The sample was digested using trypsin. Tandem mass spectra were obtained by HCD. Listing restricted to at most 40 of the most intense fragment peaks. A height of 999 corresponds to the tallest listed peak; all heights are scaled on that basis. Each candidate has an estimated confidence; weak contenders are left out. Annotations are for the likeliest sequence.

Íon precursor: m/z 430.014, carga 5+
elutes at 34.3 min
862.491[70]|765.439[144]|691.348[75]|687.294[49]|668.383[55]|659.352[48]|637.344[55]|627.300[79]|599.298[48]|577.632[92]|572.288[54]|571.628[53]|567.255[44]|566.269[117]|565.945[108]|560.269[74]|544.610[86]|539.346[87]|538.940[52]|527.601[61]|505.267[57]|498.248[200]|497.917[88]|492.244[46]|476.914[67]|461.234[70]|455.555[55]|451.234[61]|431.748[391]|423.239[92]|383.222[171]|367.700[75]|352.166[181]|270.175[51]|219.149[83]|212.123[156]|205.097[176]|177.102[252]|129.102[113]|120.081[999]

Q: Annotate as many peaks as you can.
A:
y4: 539.346
y4^2+: 270.175
y5 +E: 668.383
y6 +P: 765.439
y6^2+: 383.222
y7 +P: 862.491
y7^2+: 431.748
y8^2+ +M(ox): 505.267
y10^2+ +ED: 627.300
y11^2+ +K: 691.348
y11^3+: 461.234
y13^3+ +AQ: 527.601
y14^3+ +D: 565.945
b2 +FG: 205.097
b3 +F: 352.166
b4 +V: 451.234
y1-H2O: 129.102
y7-NH3^2+: 423.239
y11-CH4SO^2+: 659.352
a2: 177.102
imm F: 120.081

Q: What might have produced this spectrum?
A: FGFVDAQKEDM(ox)PPEHVRK 99%